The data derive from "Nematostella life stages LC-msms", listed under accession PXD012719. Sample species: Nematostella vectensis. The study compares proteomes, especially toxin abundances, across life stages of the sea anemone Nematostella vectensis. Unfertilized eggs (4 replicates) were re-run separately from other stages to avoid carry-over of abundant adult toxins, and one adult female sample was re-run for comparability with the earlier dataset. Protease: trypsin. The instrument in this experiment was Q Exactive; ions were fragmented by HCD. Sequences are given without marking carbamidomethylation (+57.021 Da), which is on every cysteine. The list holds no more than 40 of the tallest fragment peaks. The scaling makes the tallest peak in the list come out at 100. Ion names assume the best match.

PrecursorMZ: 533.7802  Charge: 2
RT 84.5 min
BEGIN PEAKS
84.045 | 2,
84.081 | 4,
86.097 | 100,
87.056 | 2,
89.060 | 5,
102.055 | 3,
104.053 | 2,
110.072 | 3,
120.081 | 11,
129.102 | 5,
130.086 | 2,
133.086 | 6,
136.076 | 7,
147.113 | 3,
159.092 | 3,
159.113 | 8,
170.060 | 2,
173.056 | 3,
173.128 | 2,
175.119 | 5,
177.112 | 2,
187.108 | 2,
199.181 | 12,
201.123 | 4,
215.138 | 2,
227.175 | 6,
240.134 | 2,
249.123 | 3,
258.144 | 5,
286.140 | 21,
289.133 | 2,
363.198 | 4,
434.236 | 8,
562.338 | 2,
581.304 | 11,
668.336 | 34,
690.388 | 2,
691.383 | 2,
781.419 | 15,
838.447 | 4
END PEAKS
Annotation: {"imm L/I": 86.10, "y6": 668.34, "b3": 286.14, "y7": 781.42, "IL-28 internal": 199.18, "imm F": 120.08, "y5": 581.30, "y4": 434.24, "IL internal": 227.18, "y1": 175.12, "a3": 258.14, "y3": 363.20, "LS internal": 201.12, "b2": 173.06, "LS-28 internal": 173.13}
Proposed peptide: GDILSFASTR
Match confidence: 99%
Theoretical neutral mass: 1065.5455 Da; Precursor mass error: +0.4 ppm; Share of listed intensity explained: 76%; Protein match: Activator 1 subunit 5 (NEMVEDRAFT_v1g166542, A7S523); Protein positions: 94-103; Species: Nematostella vectensis